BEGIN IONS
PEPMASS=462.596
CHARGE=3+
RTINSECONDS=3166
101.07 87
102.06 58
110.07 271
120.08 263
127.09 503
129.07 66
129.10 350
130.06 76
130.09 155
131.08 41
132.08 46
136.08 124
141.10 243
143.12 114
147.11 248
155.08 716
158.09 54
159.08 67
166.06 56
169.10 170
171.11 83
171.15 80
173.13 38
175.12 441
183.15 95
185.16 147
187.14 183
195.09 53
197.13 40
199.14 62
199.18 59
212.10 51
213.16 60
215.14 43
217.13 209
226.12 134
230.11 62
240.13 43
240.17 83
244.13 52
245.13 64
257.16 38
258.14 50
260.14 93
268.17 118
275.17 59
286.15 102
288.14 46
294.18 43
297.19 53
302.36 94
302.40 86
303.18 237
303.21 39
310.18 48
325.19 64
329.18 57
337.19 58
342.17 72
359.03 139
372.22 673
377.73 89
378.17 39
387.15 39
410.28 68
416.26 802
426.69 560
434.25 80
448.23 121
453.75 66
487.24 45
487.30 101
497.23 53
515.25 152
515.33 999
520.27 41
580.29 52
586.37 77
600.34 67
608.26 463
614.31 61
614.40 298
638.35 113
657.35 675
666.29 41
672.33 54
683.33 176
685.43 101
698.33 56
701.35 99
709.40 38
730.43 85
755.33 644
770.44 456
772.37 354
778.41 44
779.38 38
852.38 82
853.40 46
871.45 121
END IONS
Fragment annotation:
- 175.12: y(1)
- 303.18: y(2)
- 416.26: y(3)
- 515.33: y(4)
- 614.40: y(5)
- 685.43: y(6)
- 257.16: b(2)
- 515.25: b(4)
- 614.31: b(5)
- 701.35: b(6)
- 772.37: b(7)
- 871.45: b(8)
- 158.09: y(1)-17
- 286.15: y(2)-17
- 377.73: y(7)-18^2
- 240.13: b(2)-17
- 120.08: b(2)-18^2
- 497.23: b(4)-18
- 683.33: b(6)-18
- 342.17: b(6)-18^2
- 258.14: internal-VSA
- 387.15: internal-QEE
- 101.07: immonium Q
- 102.06: immonium E
Rank 1: KQEEVSAVVLQR, 99%
Modifications: none
Formula: C59H104N18O20
Calculated monoisotopic mass: 1384.7674 Da
Explained intensity: 31%
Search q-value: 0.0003
Measured neutral mass: 1384.766 Da
Residues whose order the peaks leave open: K1-Q2
Another precursor seems to contribute: GPLGIDPQK (2+), giving y(1) 147.11, b(2) 155.08, b(3) 268.17, y(2) 275.17, b(4) 325.19, y(3) 372.22, y(5) 600.34, y(6) 657.35, y(7) 770.44, b(8) 778.41

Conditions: Species in the dataset: Mus musculus and Rattus norvegicus. Experimental condition: material: brain membrane fraction; treatment: none (input membranes); method: Q Exactive HF-X, HCD top25. Digestion was done with trypsin. Ions fragmented via HCD.